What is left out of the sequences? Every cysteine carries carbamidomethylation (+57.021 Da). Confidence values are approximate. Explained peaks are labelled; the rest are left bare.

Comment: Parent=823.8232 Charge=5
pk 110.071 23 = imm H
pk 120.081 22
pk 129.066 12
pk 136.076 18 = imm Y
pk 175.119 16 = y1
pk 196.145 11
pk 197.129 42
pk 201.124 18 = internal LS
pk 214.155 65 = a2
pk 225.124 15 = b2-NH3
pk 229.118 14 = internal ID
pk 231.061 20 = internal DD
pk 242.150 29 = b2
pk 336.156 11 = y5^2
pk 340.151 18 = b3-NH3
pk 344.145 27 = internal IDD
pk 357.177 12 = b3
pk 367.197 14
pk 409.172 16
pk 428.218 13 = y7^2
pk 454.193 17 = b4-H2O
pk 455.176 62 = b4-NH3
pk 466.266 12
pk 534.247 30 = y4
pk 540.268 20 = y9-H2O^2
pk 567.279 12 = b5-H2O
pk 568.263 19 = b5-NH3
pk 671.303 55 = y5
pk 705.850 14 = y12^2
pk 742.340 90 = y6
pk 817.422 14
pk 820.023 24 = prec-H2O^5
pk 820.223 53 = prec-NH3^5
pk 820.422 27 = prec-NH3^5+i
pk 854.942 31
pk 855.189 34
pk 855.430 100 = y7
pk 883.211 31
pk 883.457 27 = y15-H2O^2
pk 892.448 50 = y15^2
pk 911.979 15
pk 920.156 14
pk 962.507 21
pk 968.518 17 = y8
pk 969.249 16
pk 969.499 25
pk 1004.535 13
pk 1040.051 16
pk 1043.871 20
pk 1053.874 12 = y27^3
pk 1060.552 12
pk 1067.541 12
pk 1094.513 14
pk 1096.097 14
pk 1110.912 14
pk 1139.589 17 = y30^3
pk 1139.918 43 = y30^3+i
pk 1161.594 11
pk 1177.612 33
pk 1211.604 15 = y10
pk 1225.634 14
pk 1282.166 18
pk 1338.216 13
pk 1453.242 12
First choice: QIDDILSVASVRPAVLQVECHPYLAQNELIAHCQAR at M+1
Confidence: leaning, 75%
Runners-up: QIDDILSVASVRPAVLQ[Deamidated]VECHPYLAQNELIAHCQAR - doubtful, 10%
Taxon: Homo sapiens
Measured neutral mass: 4114.080 Da (M+1 peak)

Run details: Species: Homo sapiens. Recorded for this sample: clinical group: histologically normal; time: adult; material: natural killer cells; extract: SDS-PAGE gel protein fractionation; method: gel fractionation, LTQ Orbitrap Elite; fraction: 17. Protease: trypsin. Peptide fragmentation: HCD.